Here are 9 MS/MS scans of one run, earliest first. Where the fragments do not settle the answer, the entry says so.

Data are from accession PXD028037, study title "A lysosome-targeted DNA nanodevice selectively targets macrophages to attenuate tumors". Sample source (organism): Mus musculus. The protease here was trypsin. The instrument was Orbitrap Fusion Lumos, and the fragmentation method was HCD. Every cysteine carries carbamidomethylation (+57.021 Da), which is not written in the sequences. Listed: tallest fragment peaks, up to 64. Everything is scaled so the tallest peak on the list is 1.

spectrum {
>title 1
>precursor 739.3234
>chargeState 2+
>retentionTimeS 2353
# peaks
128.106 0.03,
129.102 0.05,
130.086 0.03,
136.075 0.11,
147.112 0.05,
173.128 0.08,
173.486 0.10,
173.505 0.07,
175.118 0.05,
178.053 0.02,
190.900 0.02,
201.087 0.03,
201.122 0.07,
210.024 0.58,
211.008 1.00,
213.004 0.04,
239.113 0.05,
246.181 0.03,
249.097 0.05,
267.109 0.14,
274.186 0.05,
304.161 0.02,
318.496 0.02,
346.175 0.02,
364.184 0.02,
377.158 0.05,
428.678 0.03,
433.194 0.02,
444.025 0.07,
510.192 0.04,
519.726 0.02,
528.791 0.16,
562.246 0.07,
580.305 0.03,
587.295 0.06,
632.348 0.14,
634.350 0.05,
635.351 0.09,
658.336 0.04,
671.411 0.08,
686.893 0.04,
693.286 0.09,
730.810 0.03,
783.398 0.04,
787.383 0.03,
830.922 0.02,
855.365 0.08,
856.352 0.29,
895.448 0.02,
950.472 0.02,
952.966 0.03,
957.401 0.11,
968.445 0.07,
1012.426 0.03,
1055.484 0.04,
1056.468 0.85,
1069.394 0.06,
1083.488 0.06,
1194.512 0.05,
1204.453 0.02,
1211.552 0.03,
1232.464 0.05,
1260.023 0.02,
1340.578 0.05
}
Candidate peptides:
#1 HEQN(+0.98)IDCGGGYVK: 0.99
Modifications: deamidation on N4; Chemical formula: C61H92N18O23S; Calculated mass: 1476.6303 Da; Residues whose order the peaks leave open: D6-C7
Fragment assignments: {"y1-H2O": 129.102, "y1-NH3": 130.086, "imm(Y)": 136.075, "y1": 147.112, "a2": 239.113, "y2": 246.181, "b2-H2O": 249.097, "b2": 267.109, "b3-H2O": 377.158, "b4": 510.192, "y6": 580.305, "p-NH3^2": 730.810, "y8": 855.365, "y9": 968.445, "b10": 1069.394, "y10": 1083.488, "y11-NH3": 1194.512, "y11": 1211.552, "b11": 1232.464, "y12": 1340.578}

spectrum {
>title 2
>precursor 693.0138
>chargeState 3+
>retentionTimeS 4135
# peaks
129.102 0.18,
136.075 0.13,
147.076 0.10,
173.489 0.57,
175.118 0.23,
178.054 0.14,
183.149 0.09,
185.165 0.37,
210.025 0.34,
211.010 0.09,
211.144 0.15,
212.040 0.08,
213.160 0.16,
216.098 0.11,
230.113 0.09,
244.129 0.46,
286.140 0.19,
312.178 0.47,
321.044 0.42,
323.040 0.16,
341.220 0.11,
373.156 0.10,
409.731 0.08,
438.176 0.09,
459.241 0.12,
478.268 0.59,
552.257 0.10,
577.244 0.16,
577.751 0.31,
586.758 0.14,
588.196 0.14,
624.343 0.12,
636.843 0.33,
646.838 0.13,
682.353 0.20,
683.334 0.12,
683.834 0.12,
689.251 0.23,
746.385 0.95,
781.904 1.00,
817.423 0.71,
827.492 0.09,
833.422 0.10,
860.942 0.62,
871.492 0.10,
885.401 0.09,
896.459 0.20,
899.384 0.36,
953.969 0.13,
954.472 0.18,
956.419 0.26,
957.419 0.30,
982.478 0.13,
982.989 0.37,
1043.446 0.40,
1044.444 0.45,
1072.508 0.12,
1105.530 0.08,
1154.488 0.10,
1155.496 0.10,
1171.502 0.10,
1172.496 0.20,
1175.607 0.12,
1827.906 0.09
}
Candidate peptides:
#1 LGDASAAGAAAVSSAASETGTRR: 0.90
Modifications: none; Chemical formula: C82H141N29O34; Calculated mass: 2076.0196 Da; Peptide ends: one end was not made by the enzyme; Residues whose order the peaks leave open: G8-A9, A11-R22
Fragment assignments: {"y1": 175.118, "int. ASA": 230.113, "b3": 286.140, "y13^2": 646.838, "y14^2": 682.353, "y16^2": 746.385, "y17^2": 781.904, "y18^2": 817.423, "y19^2": 860.942, "y20^2": 896.459, "y21^2": 953.969, "y21^2 13C": 954.472, "y22^2": 982.478, "y11-NH3": 1105.530}

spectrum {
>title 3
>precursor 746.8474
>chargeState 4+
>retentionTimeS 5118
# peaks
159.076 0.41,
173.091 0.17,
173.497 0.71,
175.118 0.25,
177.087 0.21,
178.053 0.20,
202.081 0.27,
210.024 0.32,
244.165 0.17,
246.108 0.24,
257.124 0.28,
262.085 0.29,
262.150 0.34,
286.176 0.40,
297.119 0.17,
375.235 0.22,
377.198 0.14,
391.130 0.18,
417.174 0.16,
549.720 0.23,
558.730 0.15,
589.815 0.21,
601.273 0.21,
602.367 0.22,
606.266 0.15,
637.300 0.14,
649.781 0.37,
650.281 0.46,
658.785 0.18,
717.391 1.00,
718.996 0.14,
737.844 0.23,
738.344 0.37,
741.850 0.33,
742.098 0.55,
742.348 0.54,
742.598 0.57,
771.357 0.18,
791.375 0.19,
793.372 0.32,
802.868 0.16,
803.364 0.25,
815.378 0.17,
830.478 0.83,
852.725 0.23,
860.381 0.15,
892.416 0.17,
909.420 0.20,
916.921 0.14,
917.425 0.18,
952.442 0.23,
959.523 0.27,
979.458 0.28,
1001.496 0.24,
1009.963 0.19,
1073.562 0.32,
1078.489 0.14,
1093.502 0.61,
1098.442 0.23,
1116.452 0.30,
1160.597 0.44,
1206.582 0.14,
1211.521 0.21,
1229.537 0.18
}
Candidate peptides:
#1 QGAGLNMGVHNALDSDEKSHQGVMEAMR isolated at M+2: 0.85
Modifications: none; Chemical formula: C120H196N40O43S3; Calculated mass: 2981.3542 Da; Residues whose order the peaks leave open: Q1-A3, G4-L5, N6-V9, H10-N11, S15-E17, K18-Q21, G22-E25, A26-M27
Fragment assignments: {"y1": 175.118, "b3": 257.124, "b4-NH3": 297.119, "y3": 377.198, "y11^2": 637.300, "y19^3": 718.996, "p-H2O^4": 741.850, "p-NH3^4": 742.098, "p-NH3^4 13C": 742.348, "p-NH3^4 13C2": 742.598, "y7": 793.372, "y14^2": 802.868, "y14^2 13C": 803.364, "y23^3": 852.725, "y15^2": 860.381, "y25^3": 909.420, "y16^2": 916.921, "y16^2 13C": 917.425, "y17^2": 952.442}

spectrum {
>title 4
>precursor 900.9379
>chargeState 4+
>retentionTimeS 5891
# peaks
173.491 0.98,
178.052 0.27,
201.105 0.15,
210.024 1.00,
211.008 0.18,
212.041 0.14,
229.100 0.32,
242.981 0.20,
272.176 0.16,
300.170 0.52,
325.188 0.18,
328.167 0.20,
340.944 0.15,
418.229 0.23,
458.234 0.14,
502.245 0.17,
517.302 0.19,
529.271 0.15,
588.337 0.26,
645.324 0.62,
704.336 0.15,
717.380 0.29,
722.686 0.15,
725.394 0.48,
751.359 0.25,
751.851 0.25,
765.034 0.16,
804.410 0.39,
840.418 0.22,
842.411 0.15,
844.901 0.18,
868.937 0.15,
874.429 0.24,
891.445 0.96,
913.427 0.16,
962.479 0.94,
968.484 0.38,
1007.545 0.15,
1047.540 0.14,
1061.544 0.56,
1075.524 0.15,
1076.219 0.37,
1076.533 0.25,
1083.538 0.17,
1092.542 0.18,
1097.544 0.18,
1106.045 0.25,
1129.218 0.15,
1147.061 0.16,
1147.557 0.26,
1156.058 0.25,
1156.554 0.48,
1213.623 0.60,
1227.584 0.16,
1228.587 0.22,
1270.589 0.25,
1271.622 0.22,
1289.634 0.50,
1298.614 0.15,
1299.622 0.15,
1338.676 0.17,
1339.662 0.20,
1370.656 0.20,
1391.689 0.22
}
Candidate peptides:
#1 GASCSGEEEGARLPEGKPVQVATPMVASSEAVAAEK isolated at M+1: 0.75
#2 GASCSGEEEGARLPEGKPVQ(+0.98)VATPMVASSEAVAAEK: 0.10
Fragment assignments (best match): {"y4-NH3^2": 201.105, "int. PVQ": 325.188, "int. PMV": 328.167, "y4": 418.229, "y5": 517.302, "y6": 588.337, "y13^2": 645.324, "y7": 717.380, "y8": 804.410, "y9-NH3": 874.429, "y9": 891.445, "y10": 962.479, "y11": 1061.544, "y32^3": 1075.524, "b23-H2O^2": 1147.061, "b23-NH3^2": 1147.557, "b23^2": 1156.058, "b23^2 13C": 1156.554, "y13-H2O": 1271.622, "y13": 1289.634}

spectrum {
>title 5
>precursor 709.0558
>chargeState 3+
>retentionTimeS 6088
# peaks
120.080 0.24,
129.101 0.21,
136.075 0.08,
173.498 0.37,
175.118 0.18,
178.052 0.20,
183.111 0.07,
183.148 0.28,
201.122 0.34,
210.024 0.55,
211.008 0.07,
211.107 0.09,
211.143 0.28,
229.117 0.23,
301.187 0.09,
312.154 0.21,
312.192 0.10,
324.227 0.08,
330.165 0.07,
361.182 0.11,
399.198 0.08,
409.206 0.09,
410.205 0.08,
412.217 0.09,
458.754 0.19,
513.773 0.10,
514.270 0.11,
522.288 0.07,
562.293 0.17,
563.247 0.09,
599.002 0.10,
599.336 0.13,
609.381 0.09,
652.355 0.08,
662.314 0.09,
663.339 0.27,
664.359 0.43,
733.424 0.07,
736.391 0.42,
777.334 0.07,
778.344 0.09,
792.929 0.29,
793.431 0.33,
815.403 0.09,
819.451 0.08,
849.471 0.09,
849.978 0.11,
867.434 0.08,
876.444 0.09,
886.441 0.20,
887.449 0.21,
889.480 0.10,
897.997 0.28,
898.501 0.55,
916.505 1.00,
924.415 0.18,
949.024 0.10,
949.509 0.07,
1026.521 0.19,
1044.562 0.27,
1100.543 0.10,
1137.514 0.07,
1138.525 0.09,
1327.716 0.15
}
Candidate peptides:
#1 EVTPLIGSPSVQPSCGVIKR isolated at M+1: 0.99
Modifications: only the fixed ones; Chemical formula: C92H158N26O29S; Calculated mass: 2123.1409 Da; Residues whose order the peaks leave open: E1-V2, G7-S8, P9-V11, S14-K19
Fragment assignments: {"y1": 175.118, "int. PL-CO": 183.148, "a2": 201.122, "b2-H2O": 211.107, "int. PL": 211.143, "b2": 229.117, "b3-H2O": 312.154, "int. TPL": 312.192, "int. PLI": 324.227, "b3": 330.165, "b4-H2O": 409.206, "int. PSVQ": 412.217, "y8^2": 458.754, "y9-H2O^2": 513.773, "y9-NH3^2": 514.270, "b5-H2O": 522.288, "y17^3": 599.002, "y17^3 13C": 599.336, "y12^2": 664.359, "y14^2": 736.391, "y15^2": 792.929, "y15^2 13C": 793.431, "y7": 819.451, "y16^2": 849.471, "y16^2 13C": 849.978, "y17-NH3^2": 889.480, "y17^2": 897.997, "y8-H2O": 898.501, "y8": 916.505, "y9": 1044.562, "y12": 1327.716}

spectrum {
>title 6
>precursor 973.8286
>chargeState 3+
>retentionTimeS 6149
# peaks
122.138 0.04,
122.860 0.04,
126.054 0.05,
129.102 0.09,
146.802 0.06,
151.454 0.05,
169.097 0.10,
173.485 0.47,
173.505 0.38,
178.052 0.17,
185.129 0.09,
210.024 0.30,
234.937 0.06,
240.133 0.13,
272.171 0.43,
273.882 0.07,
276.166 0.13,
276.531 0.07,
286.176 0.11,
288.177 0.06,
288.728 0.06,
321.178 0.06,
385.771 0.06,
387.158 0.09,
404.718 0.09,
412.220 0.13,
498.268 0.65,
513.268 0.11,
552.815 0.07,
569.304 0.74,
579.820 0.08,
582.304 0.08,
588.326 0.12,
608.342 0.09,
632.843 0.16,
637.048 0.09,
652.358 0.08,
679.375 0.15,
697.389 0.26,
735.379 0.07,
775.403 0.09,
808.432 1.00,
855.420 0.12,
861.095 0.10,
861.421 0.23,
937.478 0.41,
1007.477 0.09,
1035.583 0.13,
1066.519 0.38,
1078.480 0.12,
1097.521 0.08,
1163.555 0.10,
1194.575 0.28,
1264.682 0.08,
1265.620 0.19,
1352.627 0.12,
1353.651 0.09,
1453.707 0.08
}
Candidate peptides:
#1 IATPATAAPAAVSAATTTSAQEEPAAAPEPR: 0.99
Modifications: none; Chemical formula: C124H203N35O46; Calculated mass: 2918.4621 Da; Peptide ends: one end was not made by the enzyme; Residues whose order the peaks leave open: I1-A2, P4-A8, P9-V12, S13-A15, T18-S19, P24-A26, P28-E29, P30-R31
Fragment assignments: {"int. PA": 169.097, "b2": 185.129, "int. AAP": 240.133, "y2": 272.171, "b3": 286.176, "y8^2": 404.718, "int. PATAA": 412.220, "y4": 498.268, "y5": 569.304, "b7-H2O": 608.342, "b8-H2O": 679.375, "b8": 697.389, "y8": 808.432, "y9": 937.478, "b12": 1035.583, "y10": 1066.519, "y11": 1194.575, "b15": 1264.682, "y12": 1265.620, "y14": 1453.707}

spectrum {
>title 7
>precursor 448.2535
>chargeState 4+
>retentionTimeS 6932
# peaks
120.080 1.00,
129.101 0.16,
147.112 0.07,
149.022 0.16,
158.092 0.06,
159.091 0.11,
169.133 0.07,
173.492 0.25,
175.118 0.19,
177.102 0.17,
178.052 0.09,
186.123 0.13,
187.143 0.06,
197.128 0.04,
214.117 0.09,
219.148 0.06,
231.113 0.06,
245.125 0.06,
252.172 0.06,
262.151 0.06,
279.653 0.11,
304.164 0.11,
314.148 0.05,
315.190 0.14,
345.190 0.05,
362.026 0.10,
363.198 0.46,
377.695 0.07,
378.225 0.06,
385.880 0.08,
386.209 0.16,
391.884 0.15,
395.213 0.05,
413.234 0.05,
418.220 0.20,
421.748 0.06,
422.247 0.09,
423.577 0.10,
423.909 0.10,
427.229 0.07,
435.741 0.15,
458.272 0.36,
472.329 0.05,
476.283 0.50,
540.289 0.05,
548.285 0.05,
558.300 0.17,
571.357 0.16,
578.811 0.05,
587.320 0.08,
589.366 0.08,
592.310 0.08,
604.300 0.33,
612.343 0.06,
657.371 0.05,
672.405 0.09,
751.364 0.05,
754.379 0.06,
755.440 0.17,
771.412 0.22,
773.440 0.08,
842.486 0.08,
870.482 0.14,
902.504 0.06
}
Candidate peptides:
#1 RKGTDVNVFTT(-18.01)ILTSR: 0.70
#2 RKGTDVNVFT(-18.01)TILTSR: 0.10
Fragment assignments (best match): {"imm(F)": 120.080, "y1-NH3": 158.092, "int. T(-18.01)I-CO": 169.133, "y1": 175.118, "int. KG": 186.123, "int. T(-18.01)I": 197.128, "int. VN": 214.117, "y2-NH3": 245.125, "y2": 262.151, "b5^2": 279.653, "y3-H2O": 345.190, "y3": 363.198, "b7-NH3^2": 377.695, "y7-H2O^2": 378.225, "b7^2": 386.209, "b8-NH3^2": 427.229, "b8^2": 435.741, "y4-H2O": 458.272, "y4": 476.283, "b5-H2O": 540.289, "b5": 558.300, "y5-H2O": 571.357, "y5": 589.366, "b11-H2O^2": 592.310, "b6": 657.371, "y6": 672.405, "b7-NH3": 754.379, "y7-H2O": 755.440, "b7": 771.412, "a8": 842.486, "b8": 870.482, "y8-H2O": 902.504}

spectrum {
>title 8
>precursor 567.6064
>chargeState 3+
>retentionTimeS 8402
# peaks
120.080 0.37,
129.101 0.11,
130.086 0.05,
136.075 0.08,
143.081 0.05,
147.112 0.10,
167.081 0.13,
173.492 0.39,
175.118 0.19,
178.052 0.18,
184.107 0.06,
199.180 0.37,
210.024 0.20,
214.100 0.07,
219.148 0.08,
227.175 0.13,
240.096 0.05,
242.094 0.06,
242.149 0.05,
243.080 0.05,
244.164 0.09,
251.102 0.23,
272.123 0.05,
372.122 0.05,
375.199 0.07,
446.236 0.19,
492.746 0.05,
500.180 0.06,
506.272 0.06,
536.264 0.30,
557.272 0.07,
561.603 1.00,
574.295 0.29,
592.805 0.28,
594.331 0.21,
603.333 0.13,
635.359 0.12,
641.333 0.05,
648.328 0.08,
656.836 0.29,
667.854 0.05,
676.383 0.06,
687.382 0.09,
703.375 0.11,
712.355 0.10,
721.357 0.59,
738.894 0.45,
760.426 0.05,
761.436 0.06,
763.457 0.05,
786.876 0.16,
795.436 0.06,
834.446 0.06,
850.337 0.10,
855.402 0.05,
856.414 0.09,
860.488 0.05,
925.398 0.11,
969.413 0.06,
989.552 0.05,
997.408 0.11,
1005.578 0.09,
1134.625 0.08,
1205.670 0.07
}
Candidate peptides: not identified

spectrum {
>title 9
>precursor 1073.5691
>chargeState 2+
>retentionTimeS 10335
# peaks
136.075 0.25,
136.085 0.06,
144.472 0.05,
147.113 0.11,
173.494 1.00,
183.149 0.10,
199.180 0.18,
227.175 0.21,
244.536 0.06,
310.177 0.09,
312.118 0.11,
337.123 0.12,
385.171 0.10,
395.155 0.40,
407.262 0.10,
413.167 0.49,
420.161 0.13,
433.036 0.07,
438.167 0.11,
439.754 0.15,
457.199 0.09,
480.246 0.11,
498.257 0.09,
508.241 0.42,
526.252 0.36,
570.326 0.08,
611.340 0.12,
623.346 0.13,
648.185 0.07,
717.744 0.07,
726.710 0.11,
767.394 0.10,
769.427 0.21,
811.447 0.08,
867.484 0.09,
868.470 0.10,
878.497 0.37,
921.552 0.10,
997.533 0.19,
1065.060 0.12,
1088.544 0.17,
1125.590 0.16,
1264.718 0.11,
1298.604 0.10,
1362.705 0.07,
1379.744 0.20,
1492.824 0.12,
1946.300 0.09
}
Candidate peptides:
#1 VN(-17.03)DTIQIDLETGKITDFIK: 0.70
Fragment assignments: {"y1": 147.113, "b3": 312.118, "a4": 385.171, "b4-H2O": 395.155, "y3": 407.262, "b4": 413.167, "a5": 498.257, "b5-H2O": 508.241, "b5": 526.252, "y5": 623.346, "b7": 767.394, "y15^2": 867.484, "y8": 921.552, "p-NH3^2": 1065.060, "y11": 1264.718, "y12-NH3": 1362.705, "y12": 1379.744, "y13": 1492.824}